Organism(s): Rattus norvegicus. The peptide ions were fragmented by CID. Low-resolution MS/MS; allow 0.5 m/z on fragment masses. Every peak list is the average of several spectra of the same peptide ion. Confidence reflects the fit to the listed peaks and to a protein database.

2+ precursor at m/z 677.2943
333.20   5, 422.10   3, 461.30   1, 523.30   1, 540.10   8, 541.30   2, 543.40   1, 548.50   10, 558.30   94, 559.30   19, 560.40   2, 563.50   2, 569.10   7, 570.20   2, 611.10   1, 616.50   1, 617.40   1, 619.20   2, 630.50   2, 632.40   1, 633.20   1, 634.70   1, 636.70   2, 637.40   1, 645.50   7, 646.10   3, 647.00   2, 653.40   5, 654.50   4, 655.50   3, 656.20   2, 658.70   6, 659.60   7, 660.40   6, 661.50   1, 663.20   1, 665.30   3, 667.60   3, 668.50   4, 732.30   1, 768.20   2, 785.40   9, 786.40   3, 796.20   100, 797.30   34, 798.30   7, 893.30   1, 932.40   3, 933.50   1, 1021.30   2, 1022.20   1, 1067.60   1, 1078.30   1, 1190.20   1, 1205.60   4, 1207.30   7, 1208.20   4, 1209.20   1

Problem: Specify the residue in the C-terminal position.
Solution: K, lysine.

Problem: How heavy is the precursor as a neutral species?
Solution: In daltons, 1352.574, from (m/z − 1.00728) × 2.

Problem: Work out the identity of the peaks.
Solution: 333.20 y3; 558.30 y5; 785.40 y7; 932.40 y8; 548.50 y9^2; 422.10 b3; 569.10 b4; 796.20 b6; 1207.30 b10; 653.40 y6-H2O; 665.30 b5-H2O; 559.30 y5 isotope; 570.20 b4 isotope; 786.40 y7 isotope; 797.30 b6 isotope; 933.50 y8 isotope; 1208.20 b10 isotope

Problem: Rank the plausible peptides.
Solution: Q(pyro)M(ox)YM(ox)NLPQGEK - 0.99

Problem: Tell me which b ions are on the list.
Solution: b3, b4, b6 and b10.

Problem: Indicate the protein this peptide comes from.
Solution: Glutamine synthetase (Glul, P09606), residues 15 to 25.

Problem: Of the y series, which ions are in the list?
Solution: y3, y5, y7, y8 and y9.

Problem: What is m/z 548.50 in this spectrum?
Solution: The identity of the m/z 548.50 peak is y9^2: the last 9 residues (YMNLPQGEK), charge 2+.